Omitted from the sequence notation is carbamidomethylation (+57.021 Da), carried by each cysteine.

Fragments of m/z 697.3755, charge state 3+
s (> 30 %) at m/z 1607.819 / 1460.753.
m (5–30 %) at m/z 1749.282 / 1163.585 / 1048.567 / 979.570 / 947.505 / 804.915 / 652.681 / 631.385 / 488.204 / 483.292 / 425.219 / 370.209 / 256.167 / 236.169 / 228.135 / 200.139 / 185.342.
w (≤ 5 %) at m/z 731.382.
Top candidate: (carb)-VLNIFPSIDTGVCAASVRK, 40%
Assigned peaks: y6 at 631.385, y9 at 947.505, y10 at 1048.567, y11 at 1163.585, y14 at 1460.753, y15 at 1607.819, b2 at 256.167, b3 at 370.209, b4 at 483.292, int(LN-CO) at 200.139, int(LN) at 228.135

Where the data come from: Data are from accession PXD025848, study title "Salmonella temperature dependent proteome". The analysed material came from Salmonella enterica subsp. enterica serovar Typhimurium str. 14028S. Proteolysis: trypsin. Acquisition was done on Q Exactive.